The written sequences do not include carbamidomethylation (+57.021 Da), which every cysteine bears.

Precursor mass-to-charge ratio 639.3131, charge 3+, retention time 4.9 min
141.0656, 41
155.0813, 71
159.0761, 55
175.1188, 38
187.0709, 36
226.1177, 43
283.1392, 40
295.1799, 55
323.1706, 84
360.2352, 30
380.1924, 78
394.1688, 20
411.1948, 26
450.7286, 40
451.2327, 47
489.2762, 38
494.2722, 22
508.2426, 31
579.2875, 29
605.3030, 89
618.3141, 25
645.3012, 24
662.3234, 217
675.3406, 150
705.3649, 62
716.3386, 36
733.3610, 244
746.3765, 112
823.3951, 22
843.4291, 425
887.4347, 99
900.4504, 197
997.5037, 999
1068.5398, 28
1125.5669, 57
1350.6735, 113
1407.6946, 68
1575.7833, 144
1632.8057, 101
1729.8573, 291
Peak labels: 997.5037 y10, 843.4291 y8, 1729.8573 y19, 900.4504 y9, 675.3406 y6, 1575.7833 y17, 1350.6735 y14, 746.3765 y7, 1632.8057 y18, 323.1706 internal PGPA, 380.1924 internal PGPAG, 155.0813 internal PG, 1407.6946 y15, 1125.5669 y12, 159.0761 a2, 226.1177 internal PQ, 283.1392 internal GPQ, 450.7286 y9++, 175.1188 y1, 489.2762 y4, 187.0709 b2, 360.2352 y3, 1068.5398 y11, 618.3141 y5, 645.3012 b8-H2O
Interpretation: GEPGPAGPQGAPGPAGEEGKR, 99%
Theoretical neutral mass: 1914.9184 Da; Error: -0.5 ppm; Order taken from the database: G1-E2, P5-A6, P8-Q9, G19-K20

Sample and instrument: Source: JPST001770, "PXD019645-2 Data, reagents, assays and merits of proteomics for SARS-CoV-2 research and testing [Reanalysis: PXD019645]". For digestion, trypsin was used. Spectra were acquired on Orbitrap Fusion Lumos.